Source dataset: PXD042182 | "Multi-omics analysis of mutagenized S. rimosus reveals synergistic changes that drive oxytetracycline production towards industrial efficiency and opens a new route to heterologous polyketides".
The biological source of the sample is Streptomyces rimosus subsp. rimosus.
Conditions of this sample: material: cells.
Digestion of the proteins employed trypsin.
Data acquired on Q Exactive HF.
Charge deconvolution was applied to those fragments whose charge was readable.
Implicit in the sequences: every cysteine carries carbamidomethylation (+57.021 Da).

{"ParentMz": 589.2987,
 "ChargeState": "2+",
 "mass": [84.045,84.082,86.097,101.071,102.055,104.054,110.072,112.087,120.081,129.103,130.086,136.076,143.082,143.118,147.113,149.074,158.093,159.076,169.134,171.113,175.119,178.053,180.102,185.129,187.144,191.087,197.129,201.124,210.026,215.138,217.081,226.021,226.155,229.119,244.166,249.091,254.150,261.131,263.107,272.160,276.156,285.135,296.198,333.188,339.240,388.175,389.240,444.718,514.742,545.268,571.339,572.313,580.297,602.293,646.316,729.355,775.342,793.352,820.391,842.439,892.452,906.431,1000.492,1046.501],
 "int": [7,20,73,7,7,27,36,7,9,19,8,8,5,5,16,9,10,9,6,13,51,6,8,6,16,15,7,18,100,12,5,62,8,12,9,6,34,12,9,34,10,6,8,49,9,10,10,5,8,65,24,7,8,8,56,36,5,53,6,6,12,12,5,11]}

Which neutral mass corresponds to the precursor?
1176.583 Da, where the mass equals 2 times (m/z − 1.00728).

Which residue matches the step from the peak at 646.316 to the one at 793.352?
The gap equals 147.036 and corresponds to methionine (M) with oxidation, which has a residue mass of 147.035.

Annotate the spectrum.
86.10 (imm(L/I)), 104.05 (imm(M)), 112.09 (imm(R-NH3)), 143.12 (a2), 158.09 (y1-NH3), 159.08 (int GT), 171.11 (b2), 175.12 (y1), 187.14 (int TL-CO), 197.13 (int TL-H2O), 215.14 (int TL), 217.08 (int DT), 244.17 (a3), 249.09 (int M[Oxidation]T), 254.15 (b3-H2O), 272.16 (b3), 333.19 (y3), 388.18 (y7-H2O²⁺), 444.72 (y8-H2O²⁺), 545.27 (y5), 580.30 (p-H2O²⁺), 646.32 (y6), 729.36 (y7-CH4SO), 775.34 (y7-H2O), 793.35 (y7), 842.44 (y8-CH4SO), 906.43 (y8), 1046.50 (y10-H2O)

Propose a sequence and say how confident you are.
LGTLM[Oxidation]TPDTGR 99%

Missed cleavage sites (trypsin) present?
Count: 0.